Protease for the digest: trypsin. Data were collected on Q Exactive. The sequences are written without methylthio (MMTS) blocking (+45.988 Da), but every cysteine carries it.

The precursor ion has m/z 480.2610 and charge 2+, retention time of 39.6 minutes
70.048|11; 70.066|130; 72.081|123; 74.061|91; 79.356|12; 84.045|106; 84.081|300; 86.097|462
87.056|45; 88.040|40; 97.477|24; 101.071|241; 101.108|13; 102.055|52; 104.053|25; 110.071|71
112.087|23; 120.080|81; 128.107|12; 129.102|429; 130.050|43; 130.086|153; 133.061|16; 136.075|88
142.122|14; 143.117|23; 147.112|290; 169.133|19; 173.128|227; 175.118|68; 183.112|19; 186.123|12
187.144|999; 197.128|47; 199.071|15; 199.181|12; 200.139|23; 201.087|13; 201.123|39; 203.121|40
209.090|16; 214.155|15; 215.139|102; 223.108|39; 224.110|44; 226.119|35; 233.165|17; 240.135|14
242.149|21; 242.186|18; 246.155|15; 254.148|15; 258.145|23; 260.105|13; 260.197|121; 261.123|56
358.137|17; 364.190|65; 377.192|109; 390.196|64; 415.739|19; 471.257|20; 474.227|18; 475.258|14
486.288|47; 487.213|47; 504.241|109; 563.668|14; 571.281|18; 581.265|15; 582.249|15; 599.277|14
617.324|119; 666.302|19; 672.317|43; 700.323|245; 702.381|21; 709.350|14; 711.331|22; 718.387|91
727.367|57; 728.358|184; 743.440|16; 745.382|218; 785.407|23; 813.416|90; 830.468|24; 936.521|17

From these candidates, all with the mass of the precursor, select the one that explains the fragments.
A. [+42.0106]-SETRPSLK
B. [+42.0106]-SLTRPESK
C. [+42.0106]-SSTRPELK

C. The matched b and y ions number 7 for A, 5 for B and 11 for C.

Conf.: 90%
Fragment annotation: 147.112 -> y1 +K; 260.197 -> y2 +L; 486.288 -> y4 +PE; 743.440 -> y6 +TR; 830.468 -> y7 +S; 415.739 -> y7^2; 130.050 -> b1 +[+42.0106]-S; 474.227 -> b4 +STR; 571.281 -> b5 +P; 700.323 -> b6 +E; 813.416 -> b7 +L; 129.102 -> y1-18; 130.086 -> y1-17; 242.186 -> y2-18; 199.071 -> b2-18; 102.055 -> a1; 471.257 -> parent-18^2; 70.066 -> imm(P); 74.061 -> imm(T); 84.045 -> imm(E-18); 84.081 -> imm(K-17); 86.097 -> imm(L/I); 101.108 -> imm(K); 112.087 -> imm(R-17)
Likely co-fragmented peptide: TIQINNEK (2+, m/z 480.26): 215.139 -> b2; 390.196 -> y3; 504.241 -> y4; 617.324 -> y5; 745.382 -> y6